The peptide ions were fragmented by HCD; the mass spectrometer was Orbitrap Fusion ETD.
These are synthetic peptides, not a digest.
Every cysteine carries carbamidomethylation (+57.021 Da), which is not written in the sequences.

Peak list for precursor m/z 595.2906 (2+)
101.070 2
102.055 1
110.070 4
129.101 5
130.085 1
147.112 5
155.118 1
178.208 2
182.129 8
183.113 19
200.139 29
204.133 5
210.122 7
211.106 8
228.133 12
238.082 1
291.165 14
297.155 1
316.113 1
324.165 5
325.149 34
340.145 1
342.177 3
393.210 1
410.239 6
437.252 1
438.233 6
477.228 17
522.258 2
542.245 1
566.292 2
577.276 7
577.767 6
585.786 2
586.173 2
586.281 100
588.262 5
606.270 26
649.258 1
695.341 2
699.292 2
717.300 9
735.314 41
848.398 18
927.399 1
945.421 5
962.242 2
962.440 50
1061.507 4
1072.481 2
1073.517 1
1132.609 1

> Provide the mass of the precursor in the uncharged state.
1188.567 Da, from (m/z − 1.00728) × 2.

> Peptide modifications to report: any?
No reportable modification.

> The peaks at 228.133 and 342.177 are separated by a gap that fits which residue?
Delta = 114.044; match: asparagine (N) (residue mass 114.043).

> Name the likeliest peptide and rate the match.
#1 QVNLEEGESGK	0.99

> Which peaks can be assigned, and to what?
y1 147.112, y2 204.133, y3 291.165, y5 477.228, y6 606.270, y7 735.314, y8 848.398, y9 962.440, y10 1061.507, b2 228.133, b3 342.177, y1-H2O 129.101, y1-NH3 130.085, y6-H2O 588.262, y7-H2O 717.300, y9-NH3 945.421, b2-H2O 210.122, b2-NH3 211.106, b3-H2O 324.165, b3-NH3 325.149, b4-H2O 437.252, b4-NH3 438.233, b5-H2O 566.292, a1 101.070, a2 200.139, parent-H2O 2+ 586.281, internal EEG 316.113, immonium E 102.055

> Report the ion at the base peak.
For m/z 586.281, the assignment is parent-H2O 2+: the whole peptide after loss of water.